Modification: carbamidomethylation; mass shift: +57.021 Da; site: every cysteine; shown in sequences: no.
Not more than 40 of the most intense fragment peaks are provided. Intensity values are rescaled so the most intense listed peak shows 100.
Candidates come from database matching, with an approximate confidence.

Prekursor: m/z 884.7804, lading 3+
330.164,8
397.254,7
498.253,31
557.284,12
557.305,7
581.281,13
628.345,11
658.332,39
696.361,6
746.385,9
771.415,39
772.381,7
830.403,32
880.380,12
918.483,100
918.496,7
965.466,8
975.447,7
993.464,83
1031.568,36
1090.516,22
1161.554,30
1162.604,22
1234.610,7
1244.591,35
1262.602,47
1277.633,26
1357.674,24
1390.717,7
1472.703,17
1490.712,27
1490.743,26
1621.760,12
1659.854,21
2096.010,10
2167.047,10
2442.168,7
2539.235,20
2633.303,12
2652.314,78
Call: IPFQAASDYPATLDMIFITCHLK
How sure: 99%
Modified residues: only the fixed ones
Intensity explained: 90%
Backbone bonds with an ion: 18 of 22
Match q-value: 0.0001
Precursor neutral mass: 2651.319 Da
Order not fixed by the main ion series: F3-Q4, S7-D8, H21-K23
Ion assignments:
internal TLD	330.164
y3	397.254
internal PATLD	498.253
y4	557.284
b5	557.305
b6	628.345
y5	658.332
y12(2+)	746.385
y6	771.415
b8	830.403
y7	918.483
a9	965.466
b9-H2O	975.447
b9	993.464
y8	1031.568
b10	1090.516
b11	1161.554
y9	1162.604
a12	1234.610
b12-H2O	1244.591
b12	1262.602
y10	1277.633
b13-H2O	1357.674
y11	1390.717
b14-H2O	1472.703
b14	1490.712
b15	1621.760
y14	1659.854
y19	2167.047
y21	2442.168
y22	2539.235
precursor	2652.314

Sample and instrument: Digest: trypsin. The peptides were measured on timsTOF Pro.